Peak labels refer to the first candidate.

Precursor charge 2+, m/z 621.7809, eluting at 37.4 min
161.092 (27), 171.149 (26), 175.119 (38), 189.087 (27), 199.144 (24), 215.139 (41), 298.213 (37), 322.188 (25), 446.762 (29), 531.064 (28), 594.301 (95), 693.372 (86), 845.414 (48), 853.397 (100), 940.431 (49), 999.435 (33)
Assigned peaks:
- 161.092: a2
- 175.119: y1
- 189.087: b2
- 322.188: y2
- 594.301: y5
- 693.372: y6
- 853.397: y7
- 940.431: y8
Rank 1: TSNSC[Carbamidomethyl]VNSAFR
Probability: 99%
Modified residues: carbamidomethylation on C5; Chemical formula: C49H79N17O19S; Calculated mass: 1241.5459 Da; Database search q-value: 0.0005; Source protein: Plant heme peroxidase family profile domain-containing protein (THAPSDRAFT_21683, B8BXD7); Residues: 307-317; Precursor neutral mass: 1241.547 Da; Order not shown by the fragments: T1-S2, N7-A9

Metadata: The study asks how marine diatoms respond at the proteome level to scarce zinc and cobalt, and identifies two Zn/Co responsive proteins (ZCRP-A and ZCRP-B). In this dataset, Thalassiosira pseudonana cultures grown with added zinc (no cobalt) or with a range of added cobalt (no zinc) were analysed by label-free global proteomics. The sample: organism: Thalassiosira pseudonana; strain: CCMP1335; material: whole cells; treatment: cobalt added (no zinc); time: log phase; medium: EDTA-buffered trace metal seawater medium. Proteins were proteolysed with trypsin. Data were collected on Q Exactive.